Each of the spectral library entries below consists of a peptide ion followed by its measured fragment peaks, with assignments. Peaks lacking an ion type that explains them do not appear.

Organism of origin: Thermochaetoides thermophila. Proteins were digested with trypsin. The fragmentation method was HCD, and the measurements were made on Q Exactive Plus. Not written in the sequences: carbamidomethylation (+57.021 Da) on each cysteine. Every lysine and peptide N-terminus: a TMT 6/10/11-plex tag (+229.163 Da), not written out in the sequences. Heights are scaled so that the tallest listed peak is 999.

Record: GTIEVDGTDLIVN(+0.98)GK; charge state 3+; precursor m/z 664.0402
173.055 21 int. DG
199.180 26 int. LI-CO
201.122 21 int. EV-CO
215.102 49 int. VD
227.174 15 int. LI
229.116 17 int. EV
230.170 83 whole tag
256.092 101 int. DGT-H2O
274.102 50 int. DGT
315.686 23 y4-NH3²⁺
324.199 26 y4²⁺
344.143 14 int. EVD
376.274 109 y1
388.239 19 b2
389.129 121 int. DGTD
433.295 514 y2
501.322 128 b3
530.312 22 y3-H2O
531.297 31 y3-NH3
548.323 777 y3
629.376 32 y4-H2O
630.364 394 b4
647.391 885 y4
701.438 29 a5
711.423 34 b5-H2O
729.433 399 b5
760.476 172 y5
826.444 16 b6-H2O
843.458 17 y14-H2O²⁺
844.458 281 b6
901.479 110 b7
984.508 22 b8-H2O
988.584 22 y7
1002.526 29 b8
1099.545 38 b9-H2O
1117.554 999 b9
1202.641 23 a10
1230.638 359 b10
1343.716 24 b11
Confidence: 99%